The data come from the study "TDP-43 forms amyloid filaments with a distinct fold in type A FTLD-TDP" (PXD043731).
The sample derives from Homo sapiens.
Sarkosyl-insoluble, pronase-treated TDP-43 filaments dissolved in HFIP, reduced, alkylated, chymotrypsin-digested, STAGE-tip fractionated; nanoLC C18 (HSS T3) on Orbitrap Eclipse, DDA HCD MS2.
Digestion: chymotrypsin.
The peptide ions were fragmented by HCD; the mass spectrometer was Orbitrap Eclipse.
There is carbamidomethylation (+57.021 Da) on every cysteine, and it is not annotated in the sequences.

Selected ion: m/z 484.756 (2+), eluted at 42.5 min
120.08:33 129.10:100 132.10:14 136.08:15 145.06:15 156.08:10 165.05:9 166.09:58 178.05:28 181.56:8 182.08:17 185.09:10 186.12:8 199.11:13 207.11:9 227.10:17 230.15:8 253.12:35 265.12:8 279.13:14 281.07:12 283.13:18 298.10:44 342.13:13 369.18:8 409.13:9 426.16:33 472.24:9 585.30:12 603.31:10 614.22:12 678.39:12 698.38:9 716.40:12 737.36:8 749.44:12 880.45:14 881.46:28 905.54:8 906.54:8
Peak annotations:
y1	166.09
y2	253.12
imm F	120.08
b2	145.06
y6-H2O	678.39
b7-H2O	585.30
b8	716.40
b7	603.31
b8-H2O	698.38
Match: SGAGKTTISF
Est. probability: 99%
Mods: none
Share of listed intensity explained: 27%
Cleavages seen: 4 of 9
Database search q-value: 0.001
Measured neutral mass: 967.497 Da
Stretches of unproven order: S1-G2, A3-T7